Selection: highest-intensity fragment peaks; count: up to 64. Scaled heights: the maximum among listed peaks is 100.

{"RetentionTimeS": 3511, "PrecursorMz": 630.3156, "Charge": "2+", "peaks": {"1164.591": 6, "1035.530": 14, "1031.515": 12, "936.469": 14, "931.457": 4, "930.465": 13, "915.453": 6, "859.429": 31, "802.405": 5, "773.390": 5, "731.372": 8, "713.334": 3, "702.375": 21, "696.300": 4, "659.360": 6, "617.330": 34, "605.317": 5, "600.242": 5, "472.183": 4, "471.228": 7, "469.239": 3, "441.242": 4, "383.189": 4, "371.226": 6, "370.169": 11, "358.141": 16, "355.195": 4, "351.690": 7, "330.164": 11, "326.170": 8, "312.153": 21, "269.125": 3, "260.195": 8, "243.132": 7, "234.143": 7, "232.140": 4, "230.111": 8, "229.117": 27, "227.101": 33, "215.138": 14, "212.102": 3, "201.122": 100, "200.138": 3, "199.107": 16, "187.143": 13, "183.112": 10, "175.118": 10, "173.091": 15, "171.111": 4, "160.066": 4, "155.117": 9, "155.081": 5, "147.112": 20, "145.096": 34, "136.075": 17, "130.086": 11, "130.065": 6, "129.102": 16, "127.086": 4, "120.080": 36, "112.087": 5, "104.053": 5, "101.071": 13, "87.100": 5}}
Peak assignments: y1 at 147.11 | y2 at 260.20 | y5 at 617.33 | y6 at 731.37 | y7 at 802.41 | y8 at 859.43 | y9 at 930.47 | y10 at 1031.52 | b2 at 229.12 | b3 at 330.16 | y1-H2O at 129.10 | y1-NH3 at 130.09 | y3-H2O at 371.23 | b3-H2O at 312.15 | b4-H2O at 383.19 | a2 at 201.12 | internal TA-CO at 145.10 | internal TA-H2O at 155.08 | internal TA at 173.09 | internal IT-CO at 187.14 | internal NP at 212.10 | internal IT at 215.14 | internal TAG at 230.11 | internal EI at 243.13 | internal PME at 358.14 | internal PMEI at 471.23 | internal NPME at 472.18 | Imm-M at 104.05
Best match: N[+0.9840]ITAGANPMEIK - 98%
Chemical formula: C53H90N14O19S
Theoretical neutral mass: 1258.6227 Da
Precursor mass error: -4.8 ppm
Protein: Chaperonin GroEL (groEL, A0A0K2G9S5)

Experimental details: The analysed material came from Nitrospira moscoviensis. Conditions of this sample: run type: fraction series; strain: M-1; genome: NZ_CP011801.1; material: cells; medium: NOB mineral salts medium with nitrite; setting: membrane bioreactor, steady state; extract: soluble protein fraction, high pH reversed-phase fractionated; fraction: high pH fraction 3. Digest: trypsin. Recorded on Q Exactive.